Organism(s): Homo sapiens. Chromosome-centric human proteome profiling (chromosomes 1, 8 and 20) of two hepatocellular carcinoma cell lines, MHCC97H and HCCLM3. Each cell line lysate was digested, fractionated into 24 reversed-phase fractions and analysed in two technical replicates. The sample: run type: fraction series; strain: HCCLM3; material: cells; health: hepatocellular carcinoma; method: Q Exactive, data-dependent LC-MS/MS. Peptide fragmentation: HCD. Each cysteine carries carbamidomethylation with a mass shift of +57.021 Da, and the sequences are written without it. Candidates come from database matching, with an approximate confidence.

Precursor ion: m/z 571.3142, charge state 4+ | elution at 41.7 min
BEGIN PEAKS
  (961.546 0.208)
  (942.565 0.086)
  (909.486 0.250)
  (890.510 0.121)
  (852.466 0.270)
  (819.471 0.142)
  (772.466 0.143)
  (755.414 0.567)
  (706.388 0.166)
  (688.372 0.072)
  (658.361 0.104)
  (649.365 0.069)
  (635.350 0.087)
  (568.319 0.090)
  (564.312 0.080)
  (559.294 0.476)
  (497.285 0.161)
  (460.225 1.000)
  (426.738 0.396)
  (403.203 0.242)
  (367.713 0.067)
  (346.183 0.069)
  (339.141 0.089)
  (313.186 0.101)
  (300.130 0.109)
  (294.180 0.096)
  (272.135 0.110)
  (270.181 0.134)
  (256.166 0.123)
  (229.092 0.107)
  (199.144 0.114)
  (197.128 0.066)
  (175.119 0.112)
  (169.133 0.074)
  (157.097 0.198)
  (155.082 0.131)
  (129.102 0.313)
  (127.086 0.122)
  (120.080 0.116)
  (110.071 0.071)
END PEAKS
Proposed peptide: GVVGPGPAAIAALGGGGAGPPVVGGGGGR [confident]
Modified residues: none | Molecular formula: C99H164N32O30 | Calculated monoisotopic mass: 2281.2291 Da | From protein: Oxysterol-binding protein 1 (OSBP, P22059) | Residues: 8-36
Labelled peaks: 460.225 = y6+; 755.414 = y9+; 559.294 = y7+; 426.738 = y10++; 129.102 = a2+; 852.466 = y10+; 909.486 = y11+; 403.203 = y5+; 961.546 = b12+; 157.097 = b2+; 706.388 = b9+; 819.471 = b10+; 155.082 = internal GP; 256.166 = b3+; 127.086 = internal GP-CO; 890.510 = b11+; 199.144 = internal VV; 175.119 = y1+; 272.135 = y3-NH3+; 229.092 = internal GGGG; 658.361 = y8+; 313.186 = b4+; 294.180 = internal PPV; 635.350 = b8+; 564.312 = b7+; 169.133 = internal PV-CO; 688.372 = b9-H2O+; 346.183 = y4+; 197.128 = internal PV